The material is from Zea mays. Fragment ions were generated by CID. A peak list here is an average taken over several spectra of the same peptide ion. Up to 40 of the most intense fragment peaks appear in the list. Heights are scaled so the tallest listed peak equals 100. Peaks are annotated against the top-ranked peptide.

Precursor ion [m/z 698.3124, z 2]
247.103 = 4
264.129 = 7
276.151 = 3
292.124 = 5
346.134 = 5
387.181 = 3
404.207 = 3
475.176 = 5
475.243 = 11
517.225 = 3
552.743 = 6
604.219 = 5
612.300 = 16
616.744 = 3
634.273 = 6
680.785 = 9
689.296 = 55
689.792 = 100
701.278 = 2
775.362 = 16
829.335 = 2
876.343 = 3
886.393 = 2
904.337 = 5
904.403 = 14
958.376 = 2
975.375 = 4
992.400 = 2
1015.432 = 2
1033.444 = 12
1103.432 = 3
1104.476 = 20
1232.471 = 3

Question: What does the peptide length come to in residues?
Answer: Peptide length = 11 residues.

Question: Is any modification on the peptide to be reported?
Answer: Negative.

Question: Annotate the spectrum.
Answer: y2 = 276.151, y3 = 404.207, y4 = 475.243, y5 = 612.300, y6 = 775.362, y7 = 904.403, y8 = 1033.444, y8(2+) = 517.225, y9 = 1104.476, y9(2+) = 552.743, y10(2+) = 634.273, b2 = 292.124, b8 = 992.400, y3-17 = 387.181, y7-18 = 886.393, y8-18 = 1015.432, b3-17 = 346.134, b4-17 = 475.176, b5-17 = 604.219, b7-17 = 904.337, b8-17 = 975.375, b9-17 = 1103.432, b10-17 = 1232.471, a2 = 264.129, prec-18(2+) = 689.296, prec-17(2+) = 689.792

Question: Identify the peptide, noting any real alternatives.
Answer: QYAEEYHAQEK (confidence 0.99)